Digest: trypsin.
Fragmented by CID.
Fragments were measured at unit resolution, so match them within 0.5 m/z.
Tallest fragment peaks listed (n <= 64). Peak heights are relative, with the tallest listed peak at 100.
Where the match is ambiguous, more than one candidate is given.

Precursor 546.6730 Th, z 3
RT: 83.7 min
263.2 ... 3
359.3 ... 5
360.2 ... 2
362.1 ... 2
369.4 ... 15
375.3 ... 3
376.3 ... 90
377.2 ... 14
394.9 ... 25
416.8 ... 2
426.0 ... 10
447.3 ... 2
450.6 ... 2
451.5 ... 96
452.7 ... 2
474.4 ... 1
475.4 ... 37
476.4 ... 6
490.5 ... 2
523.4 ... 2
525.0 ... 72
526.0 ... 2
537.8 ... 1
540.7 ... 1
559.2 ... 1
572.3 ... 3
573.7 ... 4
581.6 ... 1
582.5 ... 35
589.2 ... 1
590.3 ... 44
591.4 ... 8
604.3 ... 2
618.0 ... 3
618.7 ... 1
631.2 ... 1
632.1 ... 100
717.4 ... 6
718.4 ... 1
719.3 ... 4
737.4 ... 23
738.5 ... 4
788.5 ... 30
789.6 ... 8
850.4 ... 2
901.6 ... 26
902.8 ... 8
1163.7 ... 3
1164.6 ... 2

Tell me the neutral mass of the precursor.
M = (m/z − 1.00728) × 3 = 1636.997 Da.

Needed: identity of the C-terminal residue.
Lysine, K.

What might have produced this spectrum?
* [+229.1629]-FINLALFDVK[+229.1629], probability 99%

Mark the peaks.
y4²⁺ (369.4) | y1 (376.3) | b5²⁺ (394.9) | y5²⁺ (426.0) | b6²⁺ (451.5) | y2 (475.4) | y2 13C (476.4) | b7²⁺ (525.0) | y3-H2O (572.3) | b8²⁺ (582.5) | y3 (590.3) | y3 13C (591.4) | b3 (604.3) | b9²⁺ (632.1) | b4 (717.4) | b4 13C (718.4) | y4-H2O (719.3) | y4 (737.4) | y4 13C (738.5) | b5 (788.5) | b5 13C (789.6) | y5 (850.4) | b6 (901.6) | b6 13C (902.8) | b8 (1163.7) | b8 13C (1164.6)

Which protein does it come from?
Dedicator of cytokinesis protein 11 (DOCK11, Q5JSL3), residues 397 to 406.

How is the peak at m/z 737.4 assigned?
m/z 737.4 is identified as y4, representing the last 4 residues (FDVK), charge 1+.